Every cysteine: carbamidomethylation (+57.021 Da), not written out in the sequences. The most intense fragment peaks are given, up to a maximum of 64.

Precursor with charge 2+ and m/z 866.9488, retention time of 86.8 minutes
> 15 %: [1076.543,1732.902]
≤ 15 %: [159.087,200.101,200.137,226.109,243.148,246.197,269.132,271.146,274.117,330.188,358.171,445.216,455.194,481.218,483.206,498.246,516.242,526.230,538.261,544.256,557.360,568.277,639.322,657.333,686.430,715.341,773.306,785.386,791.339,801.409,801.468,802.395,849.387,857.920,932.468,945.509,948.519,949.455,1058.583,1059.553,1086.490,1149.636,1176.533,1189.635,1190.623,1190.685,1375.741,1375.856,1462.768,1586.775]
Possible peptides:
1. AAGASWIQFDEPTLVK (high, 99%)
Modifications: none; Matched intensity: 33%; Measured neutral mass: 1731.883 Da; Stretches of unproven order: A1-G3, D10-E11, P12-V15
Annotation:
200.10  b3
358.17  b5
544.26  b6
557.36  y5
639.32  b7-H2O
657.33  b7
785.39  b8
932.47  b9
948.52  y8
1059.55  y9-NH3
1076.54  y9
1176.53  b11
1189.64  y10
1375.74  y11
1462.77  y12
1586.78  b15

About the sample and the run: Experimental condition: organism: Hordeum vulgare; material: seed embryo; extract: phosphopeptide enrichment (HAMMOC). Digestion was done with trypsin. Spectra from TripleTOF 5600.